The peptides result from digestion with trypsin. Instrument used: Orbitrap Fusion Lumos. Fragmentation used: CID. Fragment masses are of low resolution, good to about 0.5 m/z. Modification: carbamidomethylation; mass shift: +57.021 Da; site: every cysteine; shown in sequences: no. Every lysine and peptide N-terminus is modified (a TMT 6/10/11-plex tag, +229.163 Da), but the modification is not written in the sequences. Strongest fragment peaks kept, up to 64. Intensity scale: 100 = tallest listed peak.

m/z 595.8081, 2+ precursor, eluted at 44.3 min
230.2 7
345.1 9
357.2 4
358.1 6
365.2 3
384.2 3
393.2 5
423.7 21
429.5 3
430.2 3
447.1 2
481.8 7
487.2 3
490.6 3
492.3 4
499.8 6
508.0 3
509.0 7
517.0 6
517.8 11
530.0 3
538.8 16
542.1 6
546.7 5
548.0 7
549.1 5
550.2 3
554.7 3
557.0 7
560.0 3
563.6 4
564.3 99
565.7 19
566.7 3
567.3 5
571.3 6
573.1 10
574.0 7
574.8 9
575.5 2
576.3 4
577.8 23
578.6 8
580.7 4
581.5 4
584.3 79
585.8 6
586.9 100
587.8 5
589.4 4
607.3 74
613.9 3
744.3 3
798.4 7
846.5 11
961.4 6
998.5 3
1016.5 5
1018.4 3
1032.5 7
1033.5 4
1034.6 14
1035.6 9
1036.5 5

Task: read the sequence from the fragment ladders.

A precursor at m/z 595.8081 with charge 2+ means a neutral mass of 1189.602 Da.

y series, reading in from the C-terminus, initial value water plus a proton (19.018):
y? 447.1: +428.1 = maybe A + K(+229.16); order not shown
y? 584.3: +137.2 = H
y? 798.4: +214.1 = maybe D + V, or L/I + T; order not shown
From the end of the y ladder to the whole peptide (MH+): 392.2 = Y with the terminal +229.16

The b ions, taken from the N-terminus, build up from a proton (1.007):
b1 393.2: +392.2 = Y with the terminal +229.16
b2 492.3: +99.1 = V
b3 607.3: +115.0 = D
b4 744.3: +137.0 = H
b? 1016.5: +272.2 = a stretch of undetermined residues
Going from the last b ion to the whole peptide (MH+ minus water): 156.1 = R

Partial sequence: YVDH<272.2>R.

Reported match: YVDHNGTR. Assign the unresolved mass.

272.2 Da is NGT, whose residues add up to 272.112.
Total: 1189.604 Da calculated, 1189.602 Da from the precursor.

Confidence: high
Peak annotations:
  586.9 precursor-H2O(2+)
  584.3 y5
  607.3 b3
  798.4 y7
  393.2 b1
  1016.5 b7
  567.3 y5-NH3
  589.4 b3-H2O
  492.3 b2
  365.2 a1
  998.5 b7-H2O
  744.3 b4
  447.1 y4